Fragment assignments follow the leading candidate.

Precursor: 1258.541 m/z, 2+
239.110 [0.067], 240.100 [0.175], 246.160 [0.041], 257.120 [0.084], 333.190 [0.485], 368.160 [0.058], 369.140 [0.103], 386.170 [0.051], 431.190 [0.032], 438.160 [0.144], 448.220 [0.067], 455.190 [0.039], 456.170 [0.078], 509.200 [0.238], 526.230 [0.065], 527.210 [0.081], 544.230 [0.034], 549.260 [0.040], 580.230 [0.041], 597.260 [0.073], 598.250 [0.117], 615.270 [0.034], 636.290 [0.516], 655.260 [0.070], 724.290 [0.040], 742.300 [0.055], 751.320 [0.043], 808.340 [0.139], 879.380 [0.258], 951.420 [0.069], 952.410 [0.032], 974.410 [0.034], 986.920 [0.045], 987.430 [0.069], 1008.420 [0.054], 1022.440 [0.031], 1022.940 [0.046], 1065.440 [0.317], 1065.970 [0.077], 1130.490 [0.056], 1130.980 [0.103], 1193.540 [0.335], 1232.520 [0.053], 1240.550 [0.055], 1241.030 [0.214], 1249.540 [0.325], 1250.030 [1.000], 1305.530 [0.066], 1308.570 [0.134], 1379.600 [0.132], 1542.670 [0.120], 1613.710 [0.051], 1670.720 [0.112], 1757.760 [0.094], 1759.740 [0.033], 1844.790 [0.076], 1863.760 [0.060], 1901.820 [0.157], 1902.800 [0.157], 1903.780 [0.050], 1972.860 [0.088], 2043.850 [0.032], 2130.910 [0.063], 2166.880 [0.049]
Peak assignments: 246.160 y2, 333.190 y3, 448.220 y4, 549.260 y5, 636.290 y6, 751.320 y7, 808.340 y8, 879.380 y9, 1008.420 y10, 1065.440 y11, 1193.540 y12, 1308.570 y13, 1379.600 y14, 1542.670 y15, 1613.710 y16, 1670.720 y17, 1757.760 y18, 1844.790 y19, 1901.820 y20, 951.420 y20²⁺, 1972.860 y21, 986.920 y21²⁺, 2043.850 y22, 1022.440 y22²⁺, 2130.910 y23, 1065.970 y23²⁺, 1130.490 y24²⁺, 257.120 b2, 386.170 b3, 544.230 b5, 615.270 b6, 974.410 b11, 431.190 y4-NH3, 239.110 b2-H2O, 240.100 b2-NH3, 368.160 b3-H2O, 369.140 b3-NH3, 455.190 b4-H2O, 456.170 b4-NH3, 526.230 b5-H2O, 527.210 b5-NH3, 597.260 b6-H2O, 598.250 b6-NH3, 655.260 b7-NH3, 742.300 b8-NH3, 1305.530 b14-H2O, 1863.760 b20-NH3, 2166.880 b23-NH3, 1249.540 precursor-H2O²⁺, 1250.030 precursor-NH3²⁺, 987.430 y21²⁺ 13C, 1022.940 y22²⁺ 13C
Top candidate: QQESAAGSSGAYADKGEAGDSTDSAR (99%)
PTMs: none | Elemental formula: C98H154N32O46 | Theoretical neutral mass: 2515.0695 Da | Matched intensity: 85% | Cleavages seen: 23 of 25 | Source protein: Epiplakin 1 (Eppk1, A0A8I6AHY5) | Organism: Rattus norvegicus | Observed mass: 2515.067 Da

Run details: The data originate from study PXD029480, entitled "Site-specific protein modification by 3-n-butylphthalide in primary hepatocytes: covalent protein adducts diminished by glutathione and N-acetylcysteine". Sample species: Rattus norvegicus. Peptides were generated by digestion with trypsin. Which instrument? Q Exactive HF-X.